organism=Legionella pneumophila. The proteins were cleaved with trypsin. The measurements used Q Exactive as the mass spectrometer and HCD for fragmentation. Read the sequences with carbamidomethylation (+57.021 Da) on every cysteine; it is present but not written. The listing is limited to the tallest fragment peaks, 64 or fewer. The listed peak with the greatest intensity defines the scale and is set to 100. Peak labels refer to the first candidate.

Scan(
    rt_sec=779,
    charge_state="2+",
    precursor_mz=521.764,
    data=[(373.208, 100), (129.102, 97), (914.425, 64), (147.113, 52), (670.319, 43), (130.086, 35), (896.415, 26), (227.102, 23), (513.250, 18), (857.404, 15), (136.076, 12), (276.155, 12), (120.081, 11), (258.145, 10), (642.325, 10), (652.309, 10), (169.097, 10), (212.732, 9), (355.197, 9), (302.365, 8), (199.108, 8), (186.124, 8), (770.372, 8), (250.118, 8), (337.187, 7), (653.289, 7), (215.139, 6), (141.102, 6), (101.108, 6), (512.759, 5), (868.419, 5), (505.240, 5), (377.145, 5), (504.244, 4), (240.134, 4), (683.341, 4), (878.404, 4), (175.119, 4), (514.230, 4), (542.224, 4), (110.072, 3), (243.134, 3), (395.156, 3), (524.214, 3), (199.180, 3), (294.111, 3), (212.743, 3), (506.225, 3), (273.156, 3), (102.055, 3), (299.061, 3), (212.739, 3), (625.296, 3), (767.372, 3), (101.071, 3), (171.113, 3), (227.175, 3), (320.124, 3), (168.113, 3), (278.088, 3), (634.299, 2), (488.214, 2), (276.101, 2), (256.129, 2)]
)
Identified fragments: 147.113 y1 +K, 276.155 y2 +E, 373.208 y3 +P, 683.341 y5 +YF, 770.372 y6 +S, 857.404 y7 +S, 914.425 y8 +G, 186.124 b2 +KG, 273.156 b3 +S, 670.319 b6 +SYF, 767.372 b7 +P, 896.415 b8 +E, 129.102 y1-H2O, 130.086 y1-NH3, 258.145 y2-H2O, 355.197 y3-H2O, 168.113 b2-H2O, 169.097 b2-NH3, 256.129 b3-NH3, 505.240 b5-H2O, 506.225 b5-NH3, 652.309 b6-H2O, 653.289 b6-NH3, 878.404 b8-H2O, 101.108 a1, 642.325 a6, 868.419 a8, 512.759 precursor-H2O(2+), 513.250 precursor-NH3(2+), 199.108 int PE-CO, 227.102 int PE, 395.156 int GSSY, 102.055 Imm-E, 120.081 Imm-F, 136.076 Imm-Y
Call: KGSSYFPEK - very strong, 99%
Modifications: none; Formula: C48H71N11O15; Intensity explained: 84%; Protein match: L,D-transpeptidase (C3928_05260, A0A133X7G3); Protein's organism: Legionella pneumophila; Precursor neutral mass: 1041.513 Da